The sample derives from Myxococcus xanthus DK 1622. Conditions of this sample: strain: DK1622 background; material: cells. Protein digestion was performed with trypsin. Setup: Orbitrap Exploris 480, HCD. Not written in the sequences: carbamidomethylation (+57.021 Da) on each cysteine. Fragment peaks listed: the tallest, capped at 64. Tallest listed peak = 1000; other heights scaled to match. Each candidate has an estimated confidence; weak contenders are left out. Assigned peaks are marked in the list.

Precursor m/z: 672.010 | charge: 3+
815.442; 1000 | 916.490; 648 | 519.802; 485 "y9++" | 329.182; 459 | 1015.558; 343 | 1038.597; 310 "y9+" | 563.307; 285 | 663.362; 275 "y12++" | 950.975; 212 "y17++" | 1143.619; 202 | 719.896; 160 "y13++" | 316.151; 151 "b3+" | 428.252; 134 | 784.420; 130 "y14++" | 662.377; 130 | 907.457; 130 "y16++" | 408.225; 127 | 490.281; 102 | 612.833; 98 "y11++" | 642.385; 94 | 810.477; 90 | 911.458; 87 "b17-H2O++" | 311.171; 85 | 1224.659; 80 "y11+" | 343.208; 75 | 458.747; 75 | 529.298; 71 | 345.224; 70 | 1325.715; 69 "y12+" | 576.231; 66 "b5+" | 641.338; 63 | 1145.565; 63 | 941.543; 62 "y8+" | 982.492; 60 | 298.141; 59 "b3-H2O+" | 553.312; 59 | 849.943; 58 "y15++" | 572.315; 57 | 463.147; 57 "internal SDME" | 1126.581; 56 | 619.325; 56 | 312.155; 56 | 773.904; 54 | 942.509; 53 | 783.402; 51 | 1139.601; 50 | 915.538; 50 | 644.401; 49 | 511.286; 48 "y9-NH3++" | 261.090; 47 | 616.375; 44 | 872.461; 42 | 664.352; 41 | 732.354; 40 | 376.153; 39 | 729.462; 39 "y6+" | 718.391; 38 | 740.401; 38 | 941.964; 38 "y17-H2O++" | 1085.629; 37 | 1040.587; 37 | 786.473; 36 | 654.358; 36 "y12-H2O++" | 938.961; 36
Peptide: ISDMELTGEPPDKIELAR (secure)
Formula: C86H144N22O31S
Bonds covered: 10 of 17
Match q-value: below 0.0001
Protein: Uncharacterized protein (MXAN_3368, Q1D708)
Position in protein: 122-139
Further peaks fit a co-eluting peptide: TVQVTPVEFPAR, 2+, precursor 672.37. Ions: b3+ 329.182, y3+ 343.208, b4+ 428.252, y4+ 490.281, b5+ 529.298, y5+ 619.325, y6+ 718.391, y7+ 815.442, y8+ 916.490, y9+ 1015.558, y10+ 1143.619